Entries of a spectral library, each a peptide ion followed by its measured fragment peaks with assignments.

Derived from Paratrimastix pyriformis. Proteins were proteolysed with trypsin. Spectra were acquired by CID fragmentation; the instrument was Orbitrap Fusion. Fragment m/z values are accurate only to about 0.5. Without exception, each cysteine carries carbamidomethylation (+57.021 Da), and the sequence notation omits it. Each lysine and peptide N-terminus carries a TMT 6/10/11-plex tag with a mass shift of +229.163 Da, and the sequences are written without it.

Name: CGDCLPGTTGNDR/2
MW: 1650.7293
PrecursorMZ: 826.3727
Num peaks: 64
390.13 99 b1
447.24 34 b2
461.18 47 y4
465.29 36
490.26 30
561.09 35
562.25 867 y5 or b3
631.54 46
643.33 63
663.22 53 y6
694.09 43
704.81 36
716.38 28
720.23 36 y7
721.22 42
722.23 292 b4
739.18 41
744.17 40
747.32 57
752.57 93
760.11 50
762.49 78
763.51 77
765.42 39
773.01 50
773.92 71
777.90 64
780.95 118
781.97 38
786.06 54
787.74 31
789.13 49
794.26 104
795.08 136
795.83 32
799.40 89 y8-H2O
800.37 51
804.34 183
807.58 262 a5
808.83 85
814.28 33
817.43 999
835.28 148 b5
930.41 50 y9
933.04 33
941.72 35
989.37 39 b7
993.67 33
1072.39 49
1073.48 108 y10-NH3
1090.64 823 y10
1092.54 37
1191.61 58 b9
1205.56 29 y11
1262.65 198 y12
1406.31 31
1475.62 29
1477.71 346 b12
1478.52 28 b12 iso1
1479.60 65
1493.87 94
1494.72 150
1495.68 75
1497.81 69
Confidence in the match: very high, 99%

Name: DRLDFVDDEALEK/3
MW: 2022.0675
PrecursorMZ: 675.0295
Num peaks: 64
230.15 22
251.16 20
316.16 16
316.89 19
329.36 37
345.21 39 b1
365.27 360 b4++
365.98 29
376.32 138 y1
377.20 15 y1 iso1
438.84 52 b5++
474.30 35
487.25 24
488.24 75
496.78 33
505.30 339 y2
506.46 23 y2 iso1
536.79 22 b7-H2O++
545.04 15
545.73 754 b7++
546.58 52
554.61 61
567.23 16
594.27 30
602.74 68
603.41 999 b8++
618.37 222 y3
619.29 18 y3 iso1
653.97 43
658.94 25 b9-H2O++
663.22 18
667.84 216 b9++
668.96 72
689.52 199 y4
703.43 392 b10++
712.24 21
729.41 34 b4
746.00 44
750.77 14
759.96 253 b11++
800.47 49 y5-H2O
810.40 16
817.72 27
818.51 318 y5
819.83 27
824.42 144 b12++
833.33 16
839.97 51 y12++
859.44 33 b5-NH3
876.35 16
897.68 17
915.56 20 y6-H2O
924.43 16
925.39 15
926.04 17
932.74 41
933.63 340 y6
934.83 169
958.47 23
1048.58 41 y7
1090.64 24 b7
1205.73 22 b8
1294.85 108 y9
1405.85 19
Confidence in the match: very high, 99%

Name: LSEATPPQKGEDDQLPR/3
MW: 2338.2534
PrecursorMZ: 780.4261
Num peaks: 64
230.35 51
255.24 39 y2-NH3
272.25 36 y2
315.30 34 a1
343.37 66 b1
430.33 33 b2
495.34 83 y4-H2O
496.32 61
513.29 451 y4
514.30 138 y4 iso1
559.36 108 b3
560.33 32 b3 iso1
628.37 285 y5
629.38 88 y5 iso1
630.38 134 b4
631.42 43 b4 iso1
644.00 44 y9++
687.40 66
692.12 28
703.50 33 a5
706.13 104 b9++
713.36 39 b5-H2O
729.23 29
731.45 311 b5
732.52 128 b5 iso1
734.70 34 b10++
743.68 80
756.81 55
759.94 33
766.09 170
774.60 35 prec-H2O+++
796.11 33 y12-H2O++
799.27 85 b11++
805.31 505 y12++
848.00 34
856.64 608 b12++
858.11 30
866.18 28
891.02 70 y14++
891.79 94
905.58 62
914.37 999 b13++
915.94 43
929.49 50 y8
930.41 31 y8 iso1
955.88 52
978.50 173 b14++
981.56 37
982.61 32
999.38 246 y16++
1000.34 47
1020.94 39
1034.89 153 b15++
1035.70 30
1056.13 111
1083.37 38 b16++
1084.60 101
1091.47 93
1092.10 99
1093.03 291
1093.79 260
1096.66 71
1097.64 54
1610.05 28
Confidence in the match: very high, 99%